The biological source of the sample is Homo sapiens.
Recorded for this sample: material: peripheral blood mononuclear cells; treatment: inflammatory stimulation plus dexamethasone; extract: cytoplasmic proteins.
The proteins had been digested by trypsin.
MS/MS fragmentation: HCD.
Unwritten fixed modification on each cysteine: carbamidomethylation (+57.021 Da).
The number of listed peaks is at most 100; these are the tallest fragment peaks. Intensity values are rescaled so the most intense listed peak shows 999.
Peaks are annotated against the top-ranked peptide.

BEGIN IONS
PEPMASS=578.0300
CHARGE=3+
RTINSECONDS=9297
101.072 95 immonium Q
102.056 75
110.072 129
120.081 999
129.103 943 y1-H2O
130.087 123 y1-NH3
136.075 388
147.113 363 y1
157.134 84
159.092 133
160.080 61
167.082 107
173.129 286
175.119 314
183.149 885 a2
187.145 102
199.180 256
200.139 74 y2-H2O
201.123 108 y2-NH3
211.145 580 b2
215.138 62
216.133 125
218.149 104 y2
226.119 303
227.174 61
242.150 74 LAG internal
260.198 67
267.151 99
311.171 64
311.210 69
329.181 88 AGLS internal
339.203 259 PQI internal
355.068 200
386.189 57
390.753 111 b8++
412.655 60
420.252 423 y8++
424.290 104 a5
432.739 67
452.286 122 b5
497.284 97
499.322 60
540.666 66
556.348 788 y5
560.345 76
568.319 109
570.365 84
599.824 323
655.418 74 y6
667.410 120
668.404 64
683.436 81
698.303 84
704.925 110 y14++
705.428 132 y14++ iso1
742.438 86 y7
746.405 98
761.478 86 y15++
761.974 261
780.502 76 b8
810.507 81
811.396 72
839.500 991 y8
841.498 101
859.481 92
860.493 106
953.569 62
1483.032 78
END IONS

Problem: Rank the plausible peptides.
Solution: IPLAGLSKLPSVPQIAK (99%)

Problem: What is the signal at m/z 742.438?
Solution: The ion y7 accounts for m/z 742.438: the last 7 residues (SVPQIAK), charge 1+.

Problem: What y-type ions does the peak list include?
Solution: y1, y2, y5, y6, y7, y8, y14 and y15.

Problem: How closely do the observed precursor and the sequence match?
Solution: Error +1.3 ppm vs. calculated m/z 578.0292.